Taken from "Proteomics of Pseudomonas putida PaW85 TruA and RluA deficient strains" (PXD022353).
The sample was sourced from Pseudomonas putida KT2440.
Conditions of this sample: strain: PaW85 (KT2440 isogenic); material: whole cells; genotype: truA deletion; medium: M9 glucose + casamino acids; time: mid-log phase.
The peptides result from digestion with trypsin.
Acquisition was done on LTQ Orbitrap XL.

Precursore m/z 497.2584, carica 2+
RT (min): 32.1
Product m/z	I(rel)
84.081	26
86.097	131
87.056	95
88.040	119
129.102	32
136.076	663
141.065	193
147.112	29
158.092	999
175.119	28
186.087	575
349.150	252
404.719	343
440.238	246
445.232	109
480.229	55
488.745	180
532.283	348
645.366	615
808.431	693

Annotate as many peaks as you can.
  158.092 a2
  808.431 y6
  136.076 immonium Y
  645.366 y5
  186.087 b2
  532.283 y4
  404.719 y6++
  349.150 b3
  440.238 y7++
  488.745 p-NH3++
  86.097 immonium L/I
  88.040 immonium D
  87.056 a1
  129.102 y1-H2O
  147.112 y1
  84.081 immonium K-NH3

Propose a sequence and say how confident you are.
{"NAYINRDK": "99%"}

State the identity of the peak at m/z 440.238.
Peak at m/z 440.238, assigned y7++: the last 7 residues (AYINRDK), charge 2+.